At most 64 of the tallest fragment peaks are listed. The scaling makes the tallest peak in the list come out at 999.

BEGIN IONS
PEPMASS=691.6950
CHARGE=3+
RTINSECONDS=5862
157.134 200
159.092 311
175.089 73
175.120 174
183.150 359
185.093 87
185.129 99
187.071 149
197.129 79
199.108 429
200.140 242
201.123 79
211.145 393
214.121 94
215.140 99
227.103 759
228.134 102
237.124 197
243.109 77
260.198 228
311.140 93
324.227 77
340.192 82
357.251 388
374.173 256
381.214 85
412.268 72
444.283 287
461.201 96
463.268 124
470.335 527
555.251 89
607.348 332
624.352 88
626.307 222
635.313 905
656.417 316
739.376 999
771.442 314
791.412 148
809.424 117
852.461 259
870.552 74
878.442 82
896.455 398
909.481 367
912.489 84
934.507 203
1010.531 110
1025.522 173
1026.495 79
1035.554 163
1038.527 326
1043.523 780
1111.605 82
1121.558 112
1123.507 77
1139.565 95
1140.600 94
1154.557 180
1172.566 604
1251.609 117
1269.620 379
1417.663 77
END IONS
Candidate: ALARPDDIGETYDWPLIK, high, 99%
Mods: none
Precursor mass error: +2.6 ppm
Explained intensity: 33%
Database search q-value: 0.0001
Neutral mass: 2072.063 Da
Fragment ions:
739.38: b(7)
470.34: y(4)
909.48: b(9)
1038.53: b(10)
656.42: y(5)
771.44: y(6)
159.09: Imm-W
852.46: b(8)
260.20: y(2)
934.51: y(7)
157.13: a(2)
1035.55: y(8)
1121.56: b(11)-18
1010.53: a(10)
185.13: b(2)
1139.57: b(11)
624.35: b(6)
1417.66: b(13)
324.23: internal-PLI
412.27: b(4)

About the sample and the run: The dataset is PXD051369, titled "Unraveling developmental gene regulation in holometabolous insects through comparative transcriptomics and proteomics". Biological source: Bombyx mori. Experimental condition: material: whole animal; time: pupa, day 3 post-pupation; stage: pupa. enzyme=trypsin. Acquisition: HCD on Orbitrap Exploris 480.